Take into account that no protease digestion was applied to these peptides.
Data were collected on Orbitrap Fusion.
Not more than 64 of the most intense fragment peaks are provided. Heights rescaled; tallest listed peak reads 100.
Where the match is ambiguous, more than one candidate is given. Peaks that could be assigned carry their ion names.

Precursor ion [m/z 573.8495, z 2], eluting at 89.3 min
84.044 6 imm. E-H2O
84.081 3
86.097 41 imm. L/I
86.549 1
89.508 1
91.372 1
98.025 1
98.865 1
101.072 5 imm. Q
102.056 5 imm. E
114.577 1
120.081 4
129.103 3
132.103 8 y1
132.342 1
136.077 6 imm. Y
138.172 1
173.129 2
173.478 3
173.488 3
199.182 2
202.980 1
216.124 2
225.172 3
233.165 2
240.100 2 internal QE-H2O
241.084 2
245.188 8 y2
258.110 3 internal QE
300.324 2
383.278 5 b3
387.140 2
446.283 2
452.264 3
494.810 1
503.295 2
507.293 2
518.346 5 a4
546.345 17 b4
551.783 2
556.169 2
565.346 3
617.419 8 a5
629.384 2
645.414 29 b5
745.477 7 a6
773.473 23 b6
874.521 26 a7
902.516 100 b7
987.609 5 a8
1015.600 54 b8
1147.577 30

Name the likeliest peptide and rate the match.
RLLYVQELL 99%

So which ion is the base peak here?
You are looking at b7 at m/z 902.516, which corresponds to the first 7 residues (RLLYVQE), charge 1+.

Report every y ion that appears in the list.
y1 and y2.